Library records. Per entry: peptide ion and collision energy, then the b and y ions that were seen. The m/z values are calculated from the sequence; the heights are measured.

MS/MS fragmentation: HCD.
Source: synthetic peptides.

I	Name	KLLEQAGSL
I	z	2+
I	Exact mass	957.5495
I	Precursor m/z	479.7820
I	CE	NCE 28
Mass | abundance | annotation
:--- | :--- | :---
132.102 | 869 | y_1
219.134 | 719 | y_2
242.186 | 110 | b_2
276.155 | 150 | y_3
306.689 | 130 | b_5^2
342.208 | 120 | b_6^2
347.193 | 110 | y_4
355.270 | 280 | b_3
370.719 | 100 | b_7^2
414.235 | 140 | b_8^2
475.251 | 130 | y_5
484.313 | 190 | b_4
604.294 | 80 | y_6
612.372 | 290 | b_5
683.409 | 400 | b_6
717.378 | 40 | y_7
740.430 | 719 | b_7
827.462 | 999 | b_8
$$$$

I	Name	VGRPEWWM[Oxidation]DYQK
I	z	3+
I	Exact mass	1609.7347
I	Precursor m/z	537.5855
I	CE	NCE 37
Mass | abundance | annotation
:--- | :--- | :---
147.113 | 260 | y_1
157.097 | 30 | b_2
270.150 | 20 | b_5^2
275.171 | 190 | y_2
313.198 | 350 | b_3
363.190 | 40 | b_6^2
410.251 | 50 | b_4
438.235 | 300 | y_3
443.692 | 10 | y_6^2
456.230 | 40 | b_7^2
529.747 | 10 | b_8^2
539.294 | 999 | b_5
553.262 | 280 | y_4
700.297 | 290 | y_5
725.373 | 450 | b_6
756.340 | 60 | y_11^2
886.376 | 70 | y_6
911.452 | 80 | b_7
1173.515 | 40 | b_9
$$$$

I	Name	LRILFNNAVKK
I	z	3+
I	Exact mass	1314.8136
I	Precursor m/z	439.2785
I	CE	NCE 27
Mass | abundance | annotation
:--- | :--- | :---
147.113 | 150 | y_1
192.142 | 10 | b_3^2
223.160 | 40 | y_4^2
248.684 | 30 | b_4^2
270.192 | 110 | b_2
275.208 | 170 | y_2
280.182 | 70 | y_5^2
322.218 | 30 | b_5^2
337.203 | 70 | y_6^2
374.276 | 320 | y_3
379.240 | 60 | b_6^2
383.277 | 290 | b_3
410.737 | 60 | y_7^2
436.261 | 150 | b_7^2
445.313 | 360 | y_4
471.780 | 60 | b_8^2
496.361 | 999 | b_4
523.821 | 10 | y_9^2
559.356 | 330 | y_5
601.872 | 20 | y_10^2
643.429 | 480 | b_5
673.399 | 230 | y_6
757.472 | 300 | b_6
820.468 | 60 | y_7
871.515 | 100 | b_7
942.552 | 40 | b_8
1041.620 | 40 | b_9
$$$$

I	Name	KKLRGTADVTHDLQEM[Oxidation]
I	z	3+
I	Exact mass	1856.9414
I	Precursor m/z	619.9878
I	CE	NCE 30
Mass | abundance | annotation
:--- | :--- | :---
129.102 | 210 | b_2^2
166.053 | 889 | y_1
257.197 | 20 | b_2
295.096 | 250 | y_2
378.248 | 20 | b_7^2
423.154 | 50 | y_3
435.761 | 150 | b_8^2
485.296 | 110 | b_9^2
535.819 | 60 | b_10^2
536.238 | 20 | y_4
604.349 | 150 | b_11^2
661.862 | 759 | b_12^2
718.404 | 639 | b_13^2
755.489 | 10 | b_7
782.434 | 999 | b_14^2
788.324 | 20 | y_6
801.383 | 60 | y_14^2
846.955 | 709 | b_15^2
865.431 | 80 | y_15^2
870.516 | 100 | b_8
889.372 | 20 | y_7
969.584 | 50 | b_9
988.440 | 10 | y_8
1070.632 | 40 | b_10
$$$$